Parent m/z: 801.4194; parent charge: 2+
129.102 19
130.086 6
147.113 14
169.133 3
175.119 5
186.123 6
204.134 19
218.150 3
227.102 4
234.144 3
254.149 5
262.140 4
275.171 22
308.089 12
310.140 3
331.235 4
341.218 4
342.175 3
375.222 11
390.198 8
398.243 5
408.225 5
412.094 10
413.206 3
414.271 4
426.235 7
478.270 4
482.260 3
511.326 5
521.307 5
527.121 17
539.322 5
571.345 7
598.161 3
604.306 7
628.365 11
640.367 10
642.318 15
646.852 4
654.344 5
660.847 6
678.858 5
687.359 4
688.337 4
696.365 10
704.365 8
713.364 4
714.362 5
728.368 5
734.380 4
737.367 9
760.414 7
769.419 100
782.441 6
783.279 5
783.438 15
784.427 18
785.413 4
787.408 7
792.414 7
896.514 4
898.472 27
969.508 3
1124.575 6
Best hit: AVAREDAGKPEM[Oxidation]LAK (prob. 0.99)
Mods: oxidation on M12; Theoretical neutral mass: 1600.8243 Da; Backbone bonds with an ion: 7 of 14; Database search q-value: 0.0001; Protein: Heterogeneous nuclear ribonucleoprotein A0,-like (hnrnpa0l, Q7ZU48); Location: 81-95; Species: Danio rerio; Observed mass: 1600.824 Da; Order not shown by the fragments: A1-D6, G8-K9, P10-E11
Ion assignments: y1-18 at 129.102, y1-17 at 130.086, y1 at 147.113, y2 at 218.150, y3 at 331.235, y7-17^2 at 408.225, y4-64 at 414.271, y4 at 478.270, y6-64 at 640.367, b6 at 642.318, y6 at 704.365, b7 at 713.364, b14^2 at 728.368, precursor-64^2 at 769.419, precursor-18^2 at 792.414, y9-64 at 896.514, b9 at 898.472, b11 at 1124.575

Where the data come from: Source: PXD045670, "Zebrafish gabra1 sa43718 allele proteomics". Source species: Danio rerio. Recorded for this sample: material: whole brain homogenate. The protease here was trypsin. Data were collected on Q Exactive.